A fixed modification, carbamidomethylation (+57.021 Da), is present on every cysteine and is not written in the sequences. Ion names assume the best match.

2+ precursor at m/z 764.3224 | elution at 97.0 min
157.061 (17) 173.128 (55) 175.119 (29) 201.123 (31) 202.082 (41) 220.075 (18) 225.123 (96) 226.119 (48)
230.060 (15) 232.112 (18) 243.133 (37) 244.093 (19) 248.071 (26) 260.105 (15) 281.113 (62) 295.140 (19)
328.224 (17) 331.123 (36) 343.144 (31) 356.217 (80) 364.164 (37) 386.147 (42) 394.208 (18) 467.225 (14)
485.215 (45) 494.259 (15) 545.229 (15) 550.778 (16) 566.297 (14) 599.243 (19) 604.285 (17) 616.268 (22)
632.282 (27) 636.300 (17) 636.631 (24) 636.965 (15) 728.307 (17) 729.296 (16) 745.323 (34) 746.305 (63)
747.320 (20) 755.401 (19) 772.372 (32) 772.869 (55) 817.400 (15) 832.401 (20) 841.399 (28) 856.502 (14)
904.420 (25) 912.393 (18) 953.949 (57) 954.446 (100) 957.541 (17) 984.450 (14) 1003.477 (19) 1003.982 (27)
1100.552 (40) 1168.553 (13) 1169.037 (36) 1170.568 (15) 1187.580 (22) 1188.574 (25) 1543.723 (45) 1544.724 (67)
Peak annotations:
m/z 746.305: b8-NH3
m/z 281.113: y2
m/z 202.082: b2
m/z 745.323: b8-H2O
m/z 616.268: b7
m/z 747.320: y6-H2O
m/z 599.243: b7-NH3
m/z 912.393: y7
m/z 545.229: b6
Top candidate: SNTGGQAFPQCVFD
Match confidence: 0.65

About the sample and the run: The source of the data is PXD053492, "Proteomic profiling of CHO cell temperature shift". Sampled organism(s): Cricetulus griseus. Sample details: strain: CHO-K1 (monoclonal antibody producing); material: cells; medium: SFM-II; treatment: 37 °C (no shift). Proteins were proteolysed with trypsin. The spectra come from Orbitrap Eclipse, and fragmentation was by HCD.